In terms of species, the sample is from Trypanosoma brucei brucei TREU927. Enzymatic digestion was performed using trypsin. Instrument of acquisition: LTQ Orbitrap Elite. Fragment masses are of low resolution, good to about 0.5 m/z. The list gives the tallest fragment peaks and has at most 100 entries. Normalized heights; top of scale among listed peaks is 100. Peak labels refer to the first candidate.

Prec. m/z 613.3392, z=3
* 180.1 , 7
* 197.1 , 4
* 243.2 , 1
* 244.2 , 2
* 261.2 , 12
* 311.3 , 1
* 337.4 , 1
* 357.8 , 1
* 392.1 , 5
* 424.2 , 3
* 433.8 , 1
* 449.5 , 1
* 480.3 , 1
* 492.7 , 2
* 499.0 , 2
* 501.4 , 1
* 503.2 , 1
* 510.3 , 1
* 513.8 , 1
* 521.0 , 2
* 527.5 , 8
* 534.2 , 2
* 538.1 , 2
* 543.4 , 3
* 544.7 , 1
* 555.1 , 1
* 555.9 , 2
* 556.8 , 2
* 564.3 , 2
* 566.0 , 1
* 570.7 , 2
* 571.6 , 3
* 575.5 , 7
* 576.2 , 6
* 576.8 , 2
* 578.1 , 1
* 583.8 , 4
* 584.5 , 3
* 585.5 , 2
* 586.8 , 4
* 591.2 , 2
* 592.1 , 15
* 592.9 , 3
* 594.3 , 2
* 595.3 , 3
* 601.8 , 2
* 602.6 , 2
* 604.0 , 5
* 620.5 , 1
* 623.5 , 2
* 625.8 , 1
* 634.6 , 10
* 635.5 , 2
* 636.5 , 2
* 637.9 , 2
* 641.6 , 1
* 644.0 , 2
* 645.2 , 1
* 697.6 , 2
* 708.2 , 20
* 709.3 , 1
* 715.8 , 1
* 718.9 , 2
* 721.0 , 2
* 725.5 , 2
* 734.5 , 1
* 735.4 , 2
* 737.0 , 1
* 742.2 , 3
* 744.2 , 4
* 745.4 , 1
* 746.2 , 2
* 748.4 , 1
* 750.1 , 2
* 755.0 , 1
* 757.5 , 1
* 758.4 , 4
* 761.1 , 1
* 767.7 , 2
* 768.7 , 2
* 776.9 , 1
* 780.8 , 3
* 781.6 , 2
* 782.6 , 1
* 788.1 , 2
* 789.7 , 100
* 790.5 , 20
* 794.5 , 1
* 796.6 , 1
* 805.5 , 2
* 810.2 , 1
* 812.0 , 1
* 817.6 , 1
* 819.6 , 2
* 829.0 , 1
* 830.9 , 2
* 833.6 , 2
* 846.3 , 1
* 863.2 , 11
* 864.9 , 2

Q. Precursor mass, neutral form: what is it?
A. The value is 1836.996 Da, the product of (m/z − 1.00728) and 3.

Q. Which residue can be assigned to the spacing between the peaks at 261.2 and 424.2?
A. A difference of 163.0 is observed; it matches tyrosine (Y), residue mass 163.1.

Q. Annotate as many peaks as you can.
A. 527.5 = y9 2+, 634.6 = y11 2+ +TL, 708.2 = y12 2+ +F, 789.7 = y13 2+ +Y, 863.2 = y14 2+ +M(ox), 261.2 = b2 +LM(ox), 424.2 = b3 +Y

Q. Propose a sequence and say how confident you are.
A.
- LM(ox)YFTLGVDQLPLRR (prob. 0.99)

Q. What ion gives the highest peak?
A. That peak, m/z 789.7, is y13 2+: the last 13 residues (YFTLGVDQLPLRR), charge 2+.

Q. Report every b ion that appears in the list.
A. b2 and b3.